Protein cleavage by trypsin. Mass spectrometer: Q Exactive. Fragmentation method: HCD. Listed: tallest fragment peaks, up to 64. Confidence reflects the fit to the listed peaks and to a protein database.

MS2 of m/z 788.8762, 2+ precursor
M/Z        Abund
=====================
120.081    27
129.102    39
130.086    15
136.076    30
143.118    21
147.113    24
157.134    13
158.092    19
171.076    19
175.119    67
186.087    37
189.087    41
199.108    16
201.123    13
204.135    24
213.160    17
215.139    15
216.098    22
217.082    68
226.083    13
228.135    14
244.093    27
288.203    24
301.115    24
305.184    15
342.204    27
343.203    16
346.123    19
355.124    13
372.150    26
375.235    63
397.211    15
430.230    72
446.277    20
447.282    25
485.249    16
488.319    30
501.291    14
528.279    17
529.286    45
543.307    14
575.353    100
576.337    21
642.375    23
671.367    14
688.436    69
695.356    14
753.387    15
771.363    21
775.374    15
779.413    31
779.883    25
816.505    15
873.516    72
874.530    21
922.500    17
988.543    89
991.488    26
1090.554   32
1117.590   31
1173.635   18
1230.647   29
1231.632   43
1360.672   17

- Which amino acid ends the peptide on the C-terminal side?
  R, arginine.

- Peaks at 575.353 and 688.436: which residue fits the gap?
  The residue mass of leucine or isoleucine (L/I) is 113.084, which matches the gap of 113.083.

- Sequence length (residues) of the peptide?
  Its length is 14 residues.

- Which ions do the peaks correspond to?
  175.119 (y1 +R), 575.353 (y5), 688.436 (y6 +L), 873.516 (y8 +GQ), 988.543 (y9 +D), 1117.590 (y10 +E), 1231.632 (y11 +N), 1360.672 (y12 +E), 217.082 (b2 +SE), 346.123 (b3 +E), 158.092 (y1-NH3), 189.087 (a2), 301.115 (internal DGQ)

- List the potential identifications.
  1. SEENEDGQLTLSVR: 99%

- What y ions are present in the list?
  y1, y5, y6, y8, y9, y10, y11 and y12.

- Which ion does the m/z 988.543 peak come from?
  At m/z 988.543: y9, corresponding to the last 9 residues (DGQLTLSVR), charge 1+.